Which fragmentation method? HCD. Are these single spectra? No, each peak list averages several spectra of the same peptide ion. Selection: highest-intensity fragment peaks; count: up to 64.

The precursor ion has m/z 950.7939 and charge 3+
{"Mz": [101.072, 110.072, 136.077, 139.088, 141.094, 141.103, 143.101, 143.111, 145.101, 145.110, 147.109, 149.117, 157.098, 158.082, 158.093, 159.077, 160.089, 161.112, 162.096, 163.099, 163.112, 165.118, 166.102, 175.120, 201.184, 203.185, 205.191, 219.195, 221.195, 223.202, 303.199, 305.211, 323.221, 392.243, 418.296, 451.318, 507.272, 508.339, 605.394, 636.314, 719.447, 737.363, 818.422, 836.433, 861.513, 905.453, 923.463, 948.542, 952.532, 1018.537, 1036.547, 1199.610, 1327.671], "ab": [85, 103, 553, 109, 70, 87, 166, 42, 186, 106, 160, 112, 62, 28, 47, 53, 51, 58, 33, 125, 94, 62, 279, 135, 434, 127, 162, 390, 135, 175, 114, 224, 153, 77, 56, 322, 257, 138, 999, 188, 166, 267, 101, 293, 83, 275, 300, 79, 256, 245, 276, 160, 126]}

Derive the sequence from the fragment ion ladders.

Given a precursor m/z of 950.7939 and a charge of 3+, the neutral mass equals 2849.360 Da.

From the C-terminus, the y series, with water plus one proton (19.018) as its origin:
y1 451.318: +432.300 = K(+304.21)
y2 508.339: +57.021 = G
y3 605.394: +97.055 = P
y ion 861.513: +256.119 = tentatively Q + Q
y ion 948.542: +87.029 = S
Whole peptide (MH+) minus the last y ion: 1901.83 = a gap of unknown composition

b ladder, read from the N-terminal end, beginning with a proton (1.007):
b1 392.243: +391.236 = S with the terminal +304.21
b2 507.272: +115.029 = D
b3 636.314: +129.042 = E
b4 737.363: +101.049 = T
b5 836.433: +99.070 = V
b6 923.463: +87.030 = S
b7 1036.547: +113.084 = L/I
b8 1199.610: +163.063 = Y
b9 1327.671: +128.061 = Q

Joining the ladders at b 1327.671 and y 948.542: 575.16 = a gap of unknown composition

Putting the steps together: [iTRAQ8plex]-SDETVSLYQ[gap 575.16]S[gap 256.119]PGK[iTRAQ8plex]. This is not a full sequence. Any L could be I.

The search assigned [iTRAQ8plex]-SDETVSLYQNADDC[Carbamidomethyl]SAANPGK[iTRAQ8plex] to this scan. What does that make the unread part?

The gap of 575.16 is NADDC[Carbamidomethyl], calculated 575.165.
The gap of 256.119 is AAN, calculated 256.117.
The whole peptide comes to 2849.360 Da, against 2849.360 measured.

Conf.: firm, 99%
Assignments:
451.318  y(1) +K[iTRAQ8plex]
508.339  y(2) +G
605.394  y(3) +P
303.199  y(3)++
861.513  y(6) +AAN
948.542  y(7) +S
392.243  b(1) +[iTRAQ8plex]-S
507.272  b(2) +D
636.314  b(3) +E
737.363  b(4) +T
836.433  b(5) +V
923.463  b(6) +S
1036.547  b(7) +L
1199.610  b(8) +Y
1327.671  b(9) +Q
818.422  b(5)-H2O
905.453  b(6)-H2O
1018.537  b(7)-H2O
159.077  SA internal
101.072  imm Q
136.077  imm Y
305.211  tag ion